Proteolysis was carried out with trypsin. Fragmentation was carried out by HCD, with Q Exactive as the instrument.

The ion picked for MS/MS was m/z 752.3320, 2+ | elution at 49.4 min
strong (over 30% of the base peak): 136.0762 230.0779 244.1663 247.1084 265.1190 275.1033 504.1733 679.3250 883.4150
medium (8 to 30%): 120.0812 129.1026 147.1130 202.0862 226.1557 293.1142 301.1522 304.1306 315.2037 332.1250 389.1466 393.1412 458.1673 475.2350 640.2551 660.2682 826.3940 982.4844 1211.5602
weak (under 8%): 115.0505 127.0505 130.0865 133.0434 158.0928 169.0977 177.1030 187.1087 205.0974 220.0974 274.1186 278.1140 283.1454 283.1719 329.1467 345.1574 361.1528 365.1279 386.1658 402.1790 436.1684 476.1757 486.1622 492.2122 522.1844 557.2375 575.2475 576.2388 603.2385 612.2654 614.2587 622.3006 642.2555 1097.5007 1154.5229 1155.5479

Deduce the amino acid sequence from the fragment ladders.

Since the precursor at m/z 752.3320 has charge 2+, its neutral mass is 1502.649 Da.

Reading from the C-terminal end, the y series starts at water plus a proton (19.018):
y1 147.1130: +128.0952 = K
y2 244.1663: +97.0533 = P
y3 315.2037: +71.0374 = A
y4 475.2350: +160.0313 = C(+57.02)
y5 622.3006: +147.0656 = F
y6 679.3250: +57.0244 = G
y7 826.3940: +147.0690 = F
y8 883.4150: +57.0210 = G
y9 982.4844: +99.0694 = V
y11 1154.5229: +172.0385 = a gap that may be D + G (this step gives no order)
y12 1211.5602: +57.0373 = G
From the end of the y ladder to the whole peptide (MH+): 292.10 = a gap that may be E + Y (this step gives no order)

The b ions, taken from the N-terminus, build up from a proton (1.007):
b2 293.1142: +292.1069 = a gap that may be E + Y (this step gives no order)
b(n) 522.1844: +229.0702 = a gap that may be D + N (this step gives no order)

Result: <gap 292.1069>G<gap 172.0385>VGFGFC[Carbamidomethyl]APK, incomplete where a mass is shown.

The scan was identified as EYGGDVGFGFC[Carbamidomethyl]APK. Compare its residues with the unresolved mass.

292.1069: EY, 292.106 by calculation
172.0385: GD, 172.048 by calculation
The whole peptide comes to 1502.650 Da, against 1502.649 measured.

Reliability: 99%
Peak labels: GG internal (115.0505), imm(F) (120.0812), y1-H2O (129.1026), y1-NH3 (130.0865), imm(C(cam)) (133.0434), imm(Y) (136.0762), y1 (147.1130), AP internal (169.0977), GF-CO internal (177.1030), GF internal (205.0974), y2-H2O (226.1557), GGD internal (230.0779), y2 (244.1663), a2 (265.1190), b2-H2O (275.1033), YGG internal (278.1140), b2 (293.1142), y3 (315.2037), GGDV internal (329.1467), b3-H2O (332.1250), GFC[Carbamidomethyl] internal (365.1279), b4-H2O (389.1466), YGGD internal (393.1412), GFC[Carbamidomethyl]A internal (436.1684), y4 (475.2350), b5-H2O (504.1733), b5 (522.1844), b6-H2O (603.2385), y5 (622.3006), b7-H2O (660.2682), y6 (679.3250), y7 (826.3940), y8 (883.4150), y9 (982.4844), y11 (1154.5229), y12 (1211.5602)